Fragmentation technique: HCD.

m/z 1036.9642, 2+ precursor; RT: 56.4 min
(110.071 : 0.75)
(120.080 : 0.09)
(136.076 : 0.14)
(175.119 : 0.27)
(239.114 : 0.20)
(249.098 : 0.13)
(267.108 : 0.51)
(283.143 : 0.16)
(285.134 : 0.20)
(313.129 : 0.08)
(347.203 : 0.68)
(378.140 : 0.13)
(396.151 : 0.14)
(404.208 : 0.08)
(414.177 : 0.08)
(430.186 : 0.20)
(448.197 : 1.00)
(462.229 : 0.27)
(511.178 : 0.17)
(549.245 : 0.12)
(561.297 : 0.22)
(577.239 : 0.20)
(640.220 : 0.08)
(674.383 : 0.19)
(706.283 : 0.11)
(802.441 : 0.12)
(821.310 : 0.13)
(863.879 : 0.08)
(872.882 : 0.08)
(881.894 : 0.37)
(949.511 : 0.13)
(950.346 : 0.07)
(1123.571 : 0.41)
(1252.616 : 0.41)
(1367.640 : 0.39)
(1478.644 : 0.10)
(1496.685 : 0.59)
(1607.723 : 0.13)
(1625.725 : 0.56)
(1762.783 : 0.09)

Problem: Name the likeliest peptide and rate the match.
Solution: YFHEEDESSFQLVDTAR (0.99)

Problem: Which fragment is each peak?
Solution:
ion	m/z
immonium H	110.07
immonium F	120.08
immonium Y	136.08
y1	175.12
int(HE-CO)	239.11
int(HE-H2O)	249.10
int(HE)	267.11
a2	283.14
int(FH)	285.13
y3	347.20
int(HEE-H2O)	378.14
int(HEE)	396.15
int(FHE)	414.18
b3-H2O	430.19
b3	448.20
y4	462.23
int(HEED)	511.18
a4	549.25
y5	561.30
b4	577.24
y6	674.38
b5	706.28
y7	802.44
b6	821.31
y15-H2O++	872.88
y15++	881.89
y8	949.51
b7	950.35
y10	1123.57
y11	1252.62
y12	1367.64
y13	1496.69
y14-H2O	1607.72
y14	1625.73
y15	1762.78

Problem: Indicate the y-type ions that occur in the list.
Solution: y1, y3, y4, y5, y6, y7, y8, y10, y11, y12, y13, y14 and y15.

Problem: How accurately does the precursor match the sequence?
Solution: Theoretical m/z = 1036.9634, thus error = +0.7 ppm.

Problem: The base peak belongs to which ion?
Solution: m/z 448.197 represents b3, namely the first 3 residues (YFH), charge 1+.

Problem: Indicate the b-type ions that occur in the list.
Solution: b3, b4, b5, b6 and b7.